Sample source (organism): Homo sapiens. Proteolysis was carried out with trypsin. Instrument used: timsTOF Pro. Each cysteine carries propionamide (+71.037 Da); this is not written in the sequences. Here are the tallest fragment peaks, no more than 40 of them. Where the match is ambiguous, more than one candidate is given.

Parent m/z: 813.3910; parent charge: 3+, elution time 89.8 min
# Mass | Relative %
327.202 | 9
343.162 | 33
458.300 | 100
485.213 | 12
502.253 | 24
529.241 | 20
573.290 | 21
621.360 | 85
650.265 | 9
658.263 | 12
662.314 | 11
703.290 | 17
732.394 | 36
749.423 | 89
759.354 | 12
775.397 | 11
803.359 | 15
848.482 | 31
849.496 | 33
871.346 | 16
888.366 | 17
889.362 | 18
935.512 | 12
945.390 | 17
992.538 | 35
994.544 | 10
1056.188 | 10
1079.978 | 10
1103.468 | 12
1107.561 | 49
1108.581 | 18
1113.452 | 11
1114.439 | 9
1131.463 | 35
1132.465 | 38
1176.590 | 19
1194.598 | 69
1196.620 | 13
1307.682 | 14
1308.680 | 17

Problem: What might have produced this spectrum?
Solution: GGLDWCNAGWLSDGSVQYPITK (99%)

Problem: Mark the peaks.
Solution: b(4) = 343.162, y(4) = 458.300, b(5) = 529.241, y(5) = 621.360, b(6) = 703.290, y(6)-NH3 = 732.394, y(6) = 749.423, y(7) = 848.482, b(8)-NH3 = 871.346, b(8) = 888.366, y(8) = 935.512, b(9) = 945.390, y(9) = 992.538, a(10) = 1103.468, y(10) = 1107.561, b(10)-H2O = 1113.452, b(10)-NH3 = 1114.439, b(10) = 1131.463, b(10)+i = 1132.465, y(11)-H2O = 1176.590, y(11) = 1194.598, y(12) = 1307.682, y(12)+i = 1308.680

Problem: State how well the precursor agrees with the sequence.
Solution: Against the calculated m/z of 813.3864, the error is +5.7 ppm.